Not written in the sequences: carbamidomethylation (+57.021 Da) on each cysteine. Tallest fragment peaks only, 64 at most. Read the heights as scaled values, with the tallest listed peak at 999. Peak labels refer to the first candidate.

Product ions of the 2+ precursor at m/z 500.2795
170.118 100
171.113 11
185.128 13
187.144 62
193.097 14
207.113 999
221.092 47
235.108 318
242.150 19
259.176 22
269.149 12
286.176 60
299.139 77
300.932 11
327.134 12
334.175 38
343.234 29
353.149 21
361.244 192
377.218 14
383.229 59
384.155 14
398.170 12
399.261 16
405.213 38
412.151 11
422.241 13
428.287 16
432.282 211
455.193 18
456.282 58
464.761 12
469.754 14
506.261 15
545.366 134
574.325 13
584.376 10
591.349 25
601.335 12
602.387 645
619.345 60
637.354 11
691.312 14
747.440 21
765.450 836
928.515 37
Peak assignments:
mz,ion
361.24,y2
432.28,y3
545.37,y4
602.39,y5
765.45,y6
383.23,y6^2
928.52,y7
464.76,y7^2
235.11,b2
398.17,b3
455.19,b4
343.23,y2-H2O
207.11,a2
171.11,int. GL
185.13,int. LA
193.10,int. YG-CO
221.09,int. YG
242.15,int. GLA
286.18,int. AK(hib)
299.14,int. YY-CO
327.13,int. YY
334.18,int. YGL
384.16,int. YYG
399.26,int. LAK(hib)
405.21,int. YGLA
456.28,int. GLAK(hib)
Top hit: AYYGLAK(hib)K - fairly confident
Calculated monoisotopic mass: 998.5437 Da; Cleavages seen: 6 of 7; Order taken from the database: K7-K8

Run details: Sample details: organism: Botrytis cinerea; strain: B05.10; material: mycelium; genotype: wild type; medium: YEPD; extract: anti-lactyllysine enriched tryptic peptides. Proteins were digested with trypsin. Spectra were recorded on Q Exactive HF using HCD fragmentation.